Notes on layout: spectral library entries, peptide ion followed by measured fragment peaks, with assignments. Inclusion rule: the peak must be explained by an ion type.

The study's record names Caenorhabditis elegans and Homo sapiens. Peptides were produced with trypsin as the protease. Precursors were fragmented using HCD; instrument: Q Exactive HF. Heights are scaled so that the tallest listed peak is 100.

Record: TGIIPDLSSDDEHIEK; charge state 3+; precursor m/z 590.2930
129.102 66 y1-H2O
130.087 29 y1-NH3
147.113 68 y1
159.077 31 b2
258.144 19 y2-H2O
272.160 100 b3
276.156 19 y2
526.302 16 y4
692.816 35 y12^2
972.422 27 y8
1059.457 37 y9
1172.528 20 y10
Probability correct: 0.99

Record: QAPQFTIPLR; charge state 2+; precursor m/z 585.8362
84.045 13 imm(Q-NH3)
86.097 100 imm(L/I)
101.071 13 a1
120.081 59 imm(F)
158.092 10 y1-NH3
172.108 42 a2
175.119 69 y1
182.093 33 b2-H2O
200.103 15 b2
288.203 37 y2
297.156 10 b3
368.229 13 y3-NH3
385.256 43 y3
428.754 10 y7-H2O^2
477.773 19 y8-NH3^2
486.288 25 y8^2
576.834 9 precursor-H2O^2
599.388 30 y5
746.458 63 y6
857.490 12 y7-NH3
874.516 19 y7
971.569 63 y8
Probability correct: 0.99